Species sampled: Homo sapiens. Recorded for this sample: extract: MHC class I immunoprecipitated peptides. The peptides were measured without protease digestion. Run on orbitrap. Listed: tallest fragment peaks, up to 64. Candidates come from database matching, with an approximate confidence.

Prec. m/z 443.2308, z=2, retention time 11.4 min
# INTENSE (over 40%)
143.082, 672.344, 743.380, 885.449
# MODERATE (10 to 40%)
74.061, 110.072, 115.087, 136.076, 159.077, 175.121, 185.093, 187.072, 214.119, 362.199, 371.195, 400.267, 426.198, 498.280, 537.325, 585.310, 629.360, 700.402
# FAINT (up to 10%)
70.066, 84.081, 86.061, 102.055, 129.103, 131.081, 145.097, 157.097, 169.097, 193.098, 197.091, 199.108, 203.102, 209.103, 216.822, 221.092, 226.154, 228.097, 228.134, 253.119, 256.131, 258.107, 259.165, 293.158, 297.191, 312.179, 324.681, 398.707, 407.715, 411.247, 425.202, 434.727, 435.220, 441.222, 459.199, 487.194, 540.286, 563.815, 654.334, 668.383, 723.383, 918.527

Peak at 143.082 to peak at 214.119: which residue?
For a gap of 71.037, the match is alanine (A), with residue mass 71.037.

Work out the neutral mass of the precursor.
Take the m/z, subtract 1.00728, multiply what remains by 2, and you get 884.447 Da.

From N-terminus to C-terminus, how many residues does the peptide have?
9 residues long.

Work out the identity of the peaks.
[(175.121, "y1 +R"), (312.179, "y2 +H"), (411.247, "y3 +V"), (498.280, "y4 +S"), (585.310, "y5 +S"), (293.158, "y5 2+"), (672.344, "y6 +S"), (743.380, "y7 +A"), (407.715, "y8 2+ +A"), (143.082, "b2 +AA"), (214.119, "b3 +A"), (654.334, "y6-H2O"), (398.707, "y8-H2O 2+"), (115.087, "a2"), (110.072, "imm(H)")]

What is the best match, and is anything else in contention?
AAASSSVHR, 99%

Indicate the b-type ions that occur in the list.
b2 and b3.